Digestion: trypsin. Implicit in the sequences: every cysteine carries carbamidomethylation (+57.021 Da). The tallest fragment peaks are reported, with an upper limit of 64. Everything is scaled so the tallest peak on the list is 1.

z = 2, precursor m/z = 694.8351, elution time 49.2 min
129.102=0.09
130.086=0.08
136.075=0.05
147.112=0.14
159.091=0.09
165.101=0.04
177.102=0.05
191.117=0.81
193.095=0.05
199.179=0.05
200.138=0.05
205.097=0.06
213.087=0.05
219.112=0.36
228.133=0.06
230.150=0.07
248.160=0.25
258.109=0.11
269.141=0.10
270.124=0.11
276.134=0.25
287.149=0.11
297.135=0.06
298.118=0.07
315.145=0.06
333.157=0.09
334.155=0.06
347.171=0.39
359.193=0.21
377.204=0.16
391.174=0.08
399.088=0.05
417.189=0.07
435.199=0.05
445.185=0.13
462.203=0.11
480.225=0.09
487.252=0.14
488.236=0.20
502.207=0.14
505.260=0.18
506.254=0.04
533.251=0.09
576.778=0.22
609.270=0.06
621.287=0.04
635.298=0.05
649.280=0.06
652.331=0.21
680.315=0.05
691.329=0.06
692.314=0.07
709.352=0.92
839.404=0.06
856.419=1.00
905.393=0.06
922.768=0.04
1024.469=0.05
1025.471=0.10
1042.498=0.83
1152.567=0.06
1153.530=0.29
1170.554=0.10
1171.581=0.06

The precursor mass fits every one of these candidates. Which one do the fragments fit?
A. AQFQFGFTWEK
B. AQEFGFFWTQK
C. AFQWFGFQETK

Candidate C. Count of matched b and y ions: 3 for A, 3 for B and 13 for C.

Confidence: 0.99
Matched peaks:
mz,ion
147.112,y1
248.160,y2
377.204,y3
505.260,y4
652.331,y5
709.352,y6
856.419,y7
1042.498,y8
1170.554,y9
219.112,b2
347.171,b3
533.251,b4
680.315,b5
129.102,y1-H2O
130.086,y1-NH3
230.150,y2-H2O
359.193,y3-H2O
487.252,y4-H2O
488.236,y4-NH3
635.298,y5-NH3
1025.471,y8-NH3
1153.530,y9-NH3
576.778,y9-H2O^2
191.117,a2
177.102,FG-CO internal
205.097,FG internal
258.109,QE internal
276.134,FQ internal
287.149,QW-CO internal
315.145,QW internal
333.157,GFQ internal
334.155,WF internal
391.174,WFG internal
480.225,FGFQ internal
159.091,W immonium